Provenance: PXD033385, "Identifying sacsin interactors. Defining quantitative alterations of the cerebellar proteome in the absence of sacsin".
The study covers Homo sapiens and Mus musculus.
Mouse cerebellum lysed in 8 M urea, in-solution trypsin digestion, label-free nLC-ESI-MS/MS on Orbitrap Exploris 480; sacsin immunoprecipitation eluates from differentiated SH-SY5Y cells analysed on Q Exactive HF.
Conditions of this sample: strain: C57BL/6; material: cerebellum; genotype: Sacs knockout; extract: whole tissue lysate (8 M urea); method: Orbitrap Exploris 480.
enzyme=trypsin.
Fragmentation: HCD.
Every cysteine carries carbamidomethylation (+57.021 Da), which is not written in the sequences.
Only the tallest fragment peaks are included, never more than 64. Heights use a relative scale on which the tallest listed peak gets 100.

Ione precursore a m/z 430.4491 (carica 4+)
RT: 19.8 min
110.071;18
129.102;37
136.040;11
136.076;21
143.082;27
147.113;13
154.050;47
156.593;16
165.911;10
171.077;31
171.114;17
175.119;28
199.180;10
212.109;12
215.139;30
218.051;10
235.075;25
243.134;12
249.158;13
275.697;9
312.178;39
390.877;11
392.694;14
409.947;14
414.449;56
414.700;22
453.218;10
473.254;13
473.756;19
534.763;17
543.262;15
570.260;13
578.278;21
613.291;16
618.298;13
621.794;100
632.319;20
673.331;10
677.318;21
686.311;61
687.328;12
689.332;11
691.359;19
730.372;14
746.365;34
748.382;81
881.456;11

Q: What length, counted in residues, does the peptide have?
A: Residue count: 14.

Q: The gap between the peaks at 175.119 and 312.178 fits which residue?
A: The gap is 137.059, which matches histidine (H), residue mass 137.059.

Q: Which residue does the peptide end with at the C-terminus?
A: Arginine, symbol R.

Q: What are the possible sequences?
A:
1) SM(ox)LESSNRLDEEHR (high)

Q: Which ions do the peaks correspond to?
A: 621.794 = y10 2+, 686.311 = y11 2+, 414.449 = p-CH4SO 4+, 312.178 = y2, 171.077 = b2-CH4SO, 175.119 = y1, 235.075 = b2, 414.700 = p-CH4SO 4+ 13C, 578.278 = y9 2+, 677.318 = y11-H2O 2+, 110.071 = imm(H), 534.763 = y8 2+, 156.593 = y2 2+, 570.260 = y4, 212.109 = y3-H2O 2+